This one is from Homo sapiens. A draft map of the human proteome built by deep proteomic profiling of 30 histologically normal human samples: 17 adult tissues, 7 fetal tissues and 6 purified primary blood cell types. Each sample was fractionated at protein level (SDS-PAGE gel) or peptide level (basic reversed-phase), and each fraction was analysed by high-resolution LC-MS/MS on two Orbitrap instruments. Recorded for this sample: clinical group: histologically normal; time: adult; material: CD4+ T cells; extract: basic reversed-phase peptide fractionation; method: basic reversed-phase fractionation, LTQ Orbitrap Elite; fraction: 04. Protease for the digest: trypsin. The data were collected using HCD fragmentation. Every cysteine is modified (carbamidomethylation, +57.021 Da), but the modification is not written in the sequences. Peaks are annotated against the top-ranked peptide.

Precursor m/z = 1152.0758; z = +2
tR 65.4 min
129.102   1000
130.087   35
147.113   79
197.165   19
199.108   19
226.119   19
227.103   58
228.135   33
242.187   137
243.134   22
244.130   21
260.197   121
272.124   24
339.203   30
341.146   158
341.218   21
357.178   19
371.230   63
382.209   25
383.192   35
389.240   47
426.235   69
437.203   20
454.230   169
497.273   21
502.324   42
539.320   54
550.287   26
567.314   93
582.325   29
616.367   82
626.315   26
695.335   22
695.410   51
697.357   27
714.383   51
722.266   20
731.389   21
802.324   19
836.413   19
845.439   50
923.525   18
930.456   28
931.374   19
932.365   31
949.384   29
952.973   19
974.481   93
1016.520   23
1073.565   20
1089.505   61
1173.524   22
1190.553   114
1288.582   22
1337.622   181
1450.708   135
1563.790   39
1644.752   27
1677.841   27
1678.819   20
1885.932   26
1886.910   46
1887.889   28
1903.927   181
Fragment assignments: 147.113 y1 +K, 260.197 y2 +I, 389.240 y3 +E, 502.324 y4 +L, 616.367 y5 +N, 731.389 y6 +D, 845.439 y7 +N, 974.481 y8 +E, 1089.505 y9 +D, 1190.553 y10 +T, 1337.622 y11 +F, 1450.708 y12 +L, 1563.790 y13 +L, 1677.841 y14 +N, 1903.927 y16 +PE, 1016.520 y17^2 +K, 272.124 b2 +[Carbamyl]-DL, 497.273 b4 +KP, 626.315 b5 +E, 129.102 y1-18, 130.087 y1-17, 242.187 y2-18, 371.230 y3-18, 1173.524 y10-17, 1885.932 y16-18, 1886.910 y16-17, 382.209 b3-18, 383.192 b3-17, 836.413 b7-17, 244.130 a2, 199.108 PE-28 internal, 227.103 PE internal, 228.135 NL internal, 243.134 LE internal, 341.146 PEN internal, 341.218 NLL internal, 357.178 ENL internal, 454.230 PENL internal, 567.314 PENLL internal, 714.383 PENLLF internal
Match: [Carbamyl]-DLKPENLLFTDENDNLEIK (firm)
Chemical formula: C100H159N25O37; Calculated monoisotopic mass: 2302.1329 Da; Error: +1.8 ppm; Matched intensity: 84%; Bonds covered: 17 of 18; From protein: Ribosomal protein S6 kinase alpha-5 (RPS6KA5, O75582); Location: 544-562; Taxon: Homo sapiens; Order taken from the database: D1-L2